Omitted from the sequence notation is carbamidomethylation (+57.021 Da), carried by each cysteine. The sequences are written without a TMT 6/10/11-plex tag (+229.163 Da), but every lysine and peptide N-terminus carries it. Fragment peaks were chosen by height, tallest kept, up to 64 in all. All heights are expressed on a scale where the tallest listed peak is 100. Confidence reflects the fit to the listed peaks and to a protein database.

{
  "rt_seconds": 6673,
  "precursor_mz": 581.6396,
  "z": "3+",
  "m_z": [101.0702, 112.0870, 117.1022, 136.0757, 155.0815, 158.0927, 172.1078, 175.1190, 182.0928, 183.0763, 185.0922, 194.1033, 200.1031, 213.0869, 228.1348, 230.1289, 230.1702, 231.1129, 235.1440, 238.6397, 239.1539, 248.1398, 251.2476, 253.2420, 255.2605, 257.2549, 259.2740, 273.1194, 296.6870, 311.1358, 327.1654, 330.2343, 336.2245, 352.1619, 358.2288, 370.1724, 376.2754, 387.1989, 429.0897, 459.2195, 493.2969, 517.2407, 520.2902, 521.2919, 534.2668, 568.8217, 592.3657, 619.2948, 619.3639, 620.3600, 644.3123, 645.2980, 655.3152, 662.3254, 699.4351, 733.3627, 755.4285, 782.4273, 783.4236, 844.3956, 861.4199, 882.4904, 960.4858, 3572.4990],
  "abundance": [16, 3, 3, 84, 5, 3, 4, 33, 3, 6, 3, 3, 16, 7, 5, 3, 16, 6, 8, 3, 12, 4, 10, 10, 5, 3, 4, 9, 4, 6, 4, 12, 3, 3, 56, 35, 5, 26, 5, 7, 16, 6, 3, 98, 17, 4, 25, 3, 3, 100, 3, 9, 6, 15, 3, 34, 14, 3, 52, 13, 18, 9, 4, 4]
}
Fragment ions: 101.0702: immonium Q, 112.0870: immonium R-NH3, 136.0757: immonium Y, 158.0927: y1-NH3, 172.1078: int. QA-CO, 175.1190: y1, 185.0922: int. PD-CO, 194.1033: y3++, 200.1031: int. QA, 213.0869: int. PD, 228.1348: int. VQ, 230.1702: cleaved tag, 273.1194: y2-NH3, 330.2343: a1, 358.2288: b1, 370.1724: y3-NH3, 387.1989: y3, 493.2969: a2, 517.2407: y4-NH3, 521.2919: b2, 534.2668: y4, 592.3657: a3, 620.3600: b3, 644.3123: y5-H2O, 645.2980: y5-NH3, 662.3254: y5, 733.3627: y6, 755.4285: a4, 783.4236: b4, 844.3956: y7-NH3, 861.4199: y7, 882.4904: b5, 960.4858: y8
Rank 1: QYVYVQAQFPDR
Conf.: 99%
Other candidates: -
Modifications: only the fixed ones; Molecular formula: C78[13C]4H120N19[15N]O22; Monoisotopic mass: 1741.8991 Da; Error: -1.2 ppm; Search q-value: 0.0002; Order not shown by the fragments: P10-D11

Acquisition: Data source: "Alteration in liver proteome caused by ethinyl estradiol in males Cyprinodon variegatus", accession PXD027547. Source organism: Cyprinodon variegatus. Sample conditions: run type: fraction series; material: liver; sex: male; TMT mix: 5 ethinyl estradiol 100 ng/L pools and 5 solvent control (DMSO) pools; time: 7 days exposure. Digestion: trypsin. Instrument = LTQ Orbitrap Elite.